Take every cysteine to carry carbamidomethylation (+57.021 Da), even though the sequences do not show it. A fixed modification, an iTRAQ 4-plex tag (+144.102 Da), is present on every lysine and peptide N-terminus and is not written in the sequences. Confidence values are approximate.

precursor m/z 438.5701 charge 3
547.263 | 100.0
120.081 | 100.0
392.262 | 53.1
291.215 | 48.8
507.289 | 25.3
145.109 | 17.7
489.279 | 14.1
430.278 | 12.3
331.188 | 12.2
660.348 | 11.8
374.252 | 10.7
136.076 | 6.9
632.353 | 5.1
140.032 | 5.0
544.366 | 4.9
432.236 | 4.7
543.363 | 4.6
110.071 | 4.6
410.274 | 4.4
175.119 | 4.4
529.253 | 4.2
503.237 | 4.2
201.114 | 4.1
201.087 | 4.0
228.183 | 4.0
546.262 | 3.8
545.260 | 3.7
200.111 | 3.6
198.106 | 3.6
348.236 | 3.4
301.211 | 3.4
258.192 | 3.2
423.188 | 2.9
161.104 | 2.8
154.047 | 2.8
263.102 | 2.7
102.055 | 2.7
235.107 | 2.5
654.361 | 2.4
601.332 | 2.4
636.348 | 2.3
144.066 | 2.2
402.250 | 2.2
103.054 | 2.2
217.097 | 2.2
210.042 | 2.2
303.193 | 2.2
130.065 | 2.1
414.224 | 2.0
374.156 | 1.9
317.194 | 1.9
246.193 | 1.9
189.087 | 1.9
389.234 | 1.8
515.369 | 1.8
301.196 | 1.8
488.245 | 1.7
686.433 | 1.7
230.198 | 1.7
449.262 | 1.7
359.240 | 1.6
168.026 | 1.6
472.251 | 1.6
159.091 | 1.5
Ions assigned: 120.08 imm(F); 145.11 tag ion; 159.09 imm(W); 235.11 FD-28 internal; 263.10 FD internal; 291.22 y1; 303.19 a1; 331.19 b1; 374.25 y2-18; 392.26 y2; 414.22 b2-18; 432.24 b2; 489.28 y3-18; 507.29 y3; 529.25 b3-18; 547.26 b3; 632.35 a4; 636.35 y4-18; 654.36 y4; 660.35 b4
Proposed sequence: WTDLFDTK [99%]
Modified residues: only the fixed ones
Calculated monoisotopic mass: 1312.6907 Da
Mass error: -1.7 ppm
Share of listed intensity explained: 75%
Cleavages seen: 7 of 7
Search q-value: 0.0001
Protein: Tripeptidyl-peptidase 2 (Tpp2, Q64514)
Position in protein: 1186-1193
Order not shown by the fragments: none

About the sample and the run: In terms of species, the sample is from Mus musculus. Recorded for this sample: material: sperm; itraq mix: Cmtm4 knockout and wild type. Enzyme: trypsin. Acquired on Q Exactive.